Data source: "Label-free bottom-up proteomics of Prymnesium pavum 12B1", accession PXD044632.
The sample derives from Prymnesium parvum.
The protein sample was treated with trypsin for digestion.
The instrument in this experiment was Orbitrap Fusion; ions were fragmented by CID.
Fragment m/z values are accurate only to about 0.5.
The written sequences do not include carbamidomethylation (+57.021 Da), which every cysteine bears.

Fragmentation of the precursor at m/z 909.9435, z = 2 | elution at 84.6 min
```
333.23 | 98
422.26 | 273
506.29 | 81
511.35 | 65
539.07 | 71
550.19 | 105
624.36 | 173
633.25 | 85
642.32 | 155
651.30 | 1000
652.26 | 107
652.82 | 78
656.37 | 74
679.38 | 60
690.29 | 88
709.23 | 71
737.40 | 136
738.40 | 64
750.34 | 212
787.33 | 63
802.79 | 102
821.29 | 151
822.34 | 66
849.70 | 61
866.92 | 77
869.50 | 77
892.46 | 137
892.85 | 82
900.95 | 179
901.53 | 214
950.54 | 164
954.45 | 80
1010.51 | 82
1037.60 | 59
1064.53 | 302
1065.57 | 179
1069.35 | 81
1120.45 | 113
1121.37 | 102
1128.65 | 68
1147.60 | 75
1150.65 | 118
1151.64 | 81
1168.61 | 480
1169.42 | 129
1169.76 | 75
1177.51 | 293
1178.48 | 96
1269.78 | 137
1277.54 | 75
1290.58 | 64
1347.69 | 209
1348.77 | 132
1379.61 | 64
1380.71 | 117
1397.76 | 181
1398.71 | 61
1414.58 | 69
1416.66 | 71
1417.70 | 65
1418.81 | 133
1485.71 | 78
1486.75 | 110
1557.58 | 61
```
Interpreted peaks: y3 at 422.26, y4 at 550.19, y5 at 651.30, y6 at 750.34, y7 at 821.29, y8 at 950.54, y9 at 1064.53, y10 at 1177.51, y11 at 1290.58, y12 at 1347.69, y13 at 1418.81, y15++ at 802.79, b7 at 642.32, b9 at 869.50, b11 at 1069.35, b12 at 1168.61, b13 at 1269.78, b14 at 1397.76, b15 at 1557.58, y5-H2O at 633.25, b6-H2O at 511.35, b7-H2O at 624.36, b8-H2O at 737.40, b12-H2O at 1150.65, b14-H2O at 1379.61, b14-NH3 at 1380.71, precursor-H2O++ at 900.95, y5 isotope at 652.26, b8-H2O isotope at 738.40, y7 isotope at 822.34, y9 isotope at 1065.57, b12 isotope at 1169.42, y10 isotope at 1178.48, y12 isotope at 1348.77, b14 isotope at 1398.71
Putative peptide: TLGEAGLLNEAVTQCKD
Match confidence: 99%
Molecular formula: C75H127N21O29S
Mass error: -5.8 ppm
Protein: SEP domain-containing protein (AB1Y20_010414, A0AB34IRA2)
Position in protein: 256-272
Observed mass: 1817.872 Da
Stretches of unproven order: T1-L2, G3-E4, K16-D17